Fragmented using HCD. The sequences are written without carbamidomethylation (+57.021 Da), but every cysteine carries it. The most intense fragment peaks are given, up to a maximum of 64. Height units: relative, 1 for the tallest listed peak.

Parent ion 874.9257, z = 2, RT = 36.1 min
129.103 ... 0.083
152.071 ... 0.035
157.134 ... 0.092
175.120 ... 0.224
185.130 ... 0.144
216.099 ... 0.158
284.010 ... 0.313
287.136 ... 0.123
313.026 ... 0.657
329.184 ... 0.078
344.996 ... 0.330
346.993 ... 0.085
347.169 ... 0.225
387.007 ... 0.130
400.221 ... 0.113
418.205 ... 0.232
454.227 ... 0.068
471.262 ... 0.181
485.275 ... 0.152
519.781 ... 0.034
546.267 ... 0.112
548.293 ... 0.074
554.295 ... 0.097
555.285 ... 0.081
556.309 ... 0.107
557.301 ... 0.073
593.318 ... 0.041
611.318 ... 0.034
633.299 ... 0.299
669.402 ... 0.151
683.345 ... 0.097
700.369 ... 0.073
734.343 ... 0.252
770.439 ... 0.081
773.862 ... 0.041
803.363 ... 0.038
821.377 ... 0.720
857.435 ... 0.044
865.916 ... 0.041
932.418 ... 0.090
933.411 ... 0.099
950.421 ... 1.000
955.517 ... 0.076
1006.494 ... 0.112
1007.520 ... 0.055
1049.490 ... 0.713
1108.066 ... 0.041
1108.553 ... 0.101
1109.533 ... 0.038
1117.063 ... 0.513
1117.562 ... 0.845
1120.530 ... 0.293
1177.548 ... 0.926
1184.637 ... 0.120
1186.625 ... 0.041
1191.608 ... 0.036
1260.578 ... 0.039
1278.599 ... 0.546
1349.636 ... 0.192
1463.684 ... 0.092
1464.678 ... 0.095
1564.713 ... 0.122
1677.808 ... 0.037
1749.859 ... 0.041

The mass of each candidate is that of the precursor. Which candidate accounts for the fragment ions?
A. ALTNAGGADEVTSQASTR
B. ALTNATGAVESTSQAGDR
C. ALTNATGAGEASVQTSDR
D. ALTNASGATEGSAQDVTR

Choice B (ALTNATGAVESTSQAGDR).

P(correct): 0.99
Fragment assignments: 157.134 -> a(2), 175.120 -> y(1), 185.130 -> b(2), 216.099 -> int. TN, 287.136 -> int. TNA, 329.184 -> int. LTN, 347.169 -> y(3), 400.221 -> b(4), 418.205 -> y(4), 454.227 -> b(5)-NH3, 471.262 -> b(5), 546.267 -> y(5), 554.295 -> b(6)-H2O, 555.285 -> b(6)-NH3, 611.318 -> b(7)-H2O, 633.299 -> y(6), 683.345 -> b(8)-NH3, 700.369 -> b(8), 734.343 -> y(7), 773.862 -> y(16)-H2O++, 803.363 -> y(8)-H2O, 821.377 -> y(8), 865.916 -> precursor-H2O++, 932.418 -> y(9)-H2O, 950.421 -> y(9), 1049.490 -> y(10), 1120.530 -> y(11), 1177.548 -> y(12), 1260.578 -> y(13)-H2O, 1278.599 -> y(13), 1349.636 -> y(14), 1463.684 -> y(15), 1464.678 -> y(15) M+1, 1564.713 -> y(16), 1677.808 -> y(17)